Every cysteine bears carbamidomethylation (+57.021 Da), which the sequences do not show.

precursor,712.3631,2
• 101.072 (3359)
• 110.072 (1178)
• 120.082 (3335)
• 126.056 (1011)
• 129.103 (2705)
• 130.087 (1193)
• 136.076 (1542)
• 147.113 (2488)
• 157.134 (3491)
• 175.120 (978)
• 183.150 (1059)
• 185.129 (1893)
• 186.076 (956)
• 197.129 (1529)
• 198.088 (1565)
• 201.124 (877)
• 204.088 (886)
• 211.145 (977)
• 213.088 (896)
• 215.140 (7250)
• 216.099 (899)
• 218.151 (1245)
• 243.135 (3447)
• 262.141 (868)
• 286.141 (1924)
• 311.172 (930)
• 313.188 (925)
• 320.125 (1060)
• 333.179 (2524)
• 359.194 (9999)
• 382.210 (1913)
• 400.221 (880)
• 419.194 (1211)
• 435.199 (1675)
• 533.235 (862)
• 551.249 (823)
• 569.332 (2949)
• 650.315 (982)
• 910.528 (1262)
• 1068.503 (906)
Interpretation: EIIGDFVVW[Dioxidation]DAK
Reliability: probable
Bonds covered: 7 of 11
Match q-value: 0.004
Observed mass: 1422.712 Da
Stretches of unproven order: E1-I2, G4-V7
Ions assigned:
mz,ion
120.082,F immonium
129.103,y1-H2O
130.087,y1-NH3
147.113,y1
201.124,y2-NH3
215.140,a2
218.151,y2
243.135,b2
286.141,internal IGD
320.125,internal GDF
333.179,y3
419.194,internal GDFV
533.235,y4-H2O
551.249,y4
650.315,y5
1068.503,y9

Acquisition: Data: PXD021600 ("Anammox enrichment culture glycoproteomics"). Organisms in this study: Candidatus Kuenenia stuttgartensis and Candidatus Brocadia sapporoensis. The sample: material: enrichment culture biomass. For digestion, trypsin was used. Which instrument and fragmentation? Q Exactive and HCD.